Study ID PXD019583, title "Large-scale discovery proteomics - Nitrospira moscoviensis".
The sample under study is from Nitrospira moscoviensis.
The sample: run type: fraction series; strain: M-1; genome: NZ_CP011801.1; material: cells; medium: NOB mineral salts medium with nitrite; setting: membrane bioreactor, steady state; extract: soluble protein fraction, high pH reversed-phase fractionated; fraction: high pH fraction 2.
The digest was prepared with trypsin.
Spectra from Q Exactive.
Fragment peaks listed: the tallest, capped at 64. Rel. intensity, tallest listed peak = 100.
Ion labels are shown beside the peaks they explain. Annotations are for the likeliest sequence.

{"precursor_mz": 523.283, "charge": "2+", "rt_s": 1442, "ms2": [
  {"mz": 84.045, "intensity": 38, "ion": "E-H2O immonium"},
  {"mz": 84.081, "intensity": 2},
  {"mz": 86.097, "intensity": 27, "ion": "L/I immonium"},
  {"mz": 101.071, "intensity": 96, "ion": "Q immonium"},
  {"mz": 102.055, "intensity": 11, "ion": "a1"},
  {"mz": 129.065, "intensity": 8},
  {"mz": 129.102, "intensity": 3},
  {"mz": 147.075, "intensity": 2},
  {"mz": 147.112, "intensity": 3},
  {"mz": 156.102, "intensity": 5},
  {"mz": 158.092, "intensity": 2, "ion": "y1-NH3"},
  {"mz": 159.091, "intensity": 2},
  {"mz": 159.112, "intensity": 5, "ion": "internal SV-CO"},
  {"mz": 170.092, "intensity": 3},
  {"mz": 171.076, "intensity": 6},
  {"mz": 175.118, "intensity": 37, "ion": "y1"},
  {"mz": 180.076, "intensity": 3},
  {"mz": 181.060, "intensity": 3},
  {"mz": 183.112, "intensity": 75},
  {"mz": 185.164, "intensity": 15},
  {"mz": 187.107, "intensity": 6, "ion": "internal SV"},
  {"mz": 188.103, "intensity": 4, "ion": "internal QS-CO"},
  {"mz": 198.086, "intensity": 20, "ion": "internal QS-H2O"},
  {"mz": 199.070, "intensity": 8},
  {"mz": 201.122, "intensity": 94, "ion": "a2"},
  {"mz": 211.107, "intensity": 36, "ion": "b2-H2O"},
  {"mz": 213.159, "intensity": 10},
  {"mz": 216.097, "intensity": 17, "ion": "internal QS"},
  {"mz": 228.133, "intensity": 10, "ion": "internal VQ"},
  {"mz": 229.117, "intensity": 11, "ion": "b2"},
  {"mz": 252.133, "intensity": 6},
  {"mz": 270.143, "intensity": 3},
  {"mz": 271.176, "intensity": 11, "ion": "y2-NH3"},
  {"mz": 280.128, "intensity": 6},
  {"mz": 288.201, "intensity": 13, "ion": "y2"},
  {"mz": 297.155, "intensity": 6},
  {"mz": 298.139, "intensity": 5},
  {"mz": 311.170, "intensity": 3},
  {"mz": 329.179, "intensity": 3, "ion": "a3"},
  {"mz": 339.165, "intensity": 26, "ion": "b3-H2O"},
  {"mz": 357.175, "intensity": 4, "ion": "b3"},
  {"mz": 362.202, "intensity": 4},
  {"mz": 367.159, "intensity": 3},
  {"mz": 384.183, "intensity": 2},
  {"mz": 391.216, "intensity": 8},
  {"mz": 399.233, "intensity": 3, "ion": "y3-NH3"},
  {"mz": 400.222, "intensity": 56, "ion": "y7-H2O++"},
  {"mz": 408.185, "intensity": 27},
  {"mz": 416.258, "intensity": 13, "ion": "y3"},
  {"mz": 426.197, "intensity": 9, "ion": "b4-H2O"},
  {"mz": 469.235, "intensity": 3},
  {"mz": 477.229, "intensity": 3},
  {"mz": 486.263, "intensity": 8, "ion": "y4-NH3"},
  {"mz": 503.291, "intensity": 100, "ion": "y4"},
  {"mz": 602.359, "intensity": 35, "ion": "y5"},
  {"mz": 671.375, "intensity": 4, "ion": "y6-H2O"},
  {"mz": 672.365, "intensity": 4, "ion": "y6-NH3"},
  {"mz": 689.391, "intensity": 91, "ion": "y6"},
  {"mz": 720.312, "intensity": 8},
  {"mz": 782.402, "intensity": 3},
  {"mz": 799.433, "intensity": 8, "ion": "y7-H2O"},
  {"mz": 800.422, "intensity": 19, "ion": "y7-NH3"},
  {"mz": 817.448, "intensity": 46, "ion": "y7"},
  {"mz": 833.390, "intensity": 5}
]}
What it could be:
- EVQSVSQLR	99%
Molecular formula: C43H76N14O16; Calculated monoisotopic mass: 1044.5564 Da; Backbone bonds with an ion: 7 of 8; Source protein: Putative periplasmic serine endoprotease DegP-like (htrA, A0A0K2GGK4); Measured neutral mass: 1044.551 Da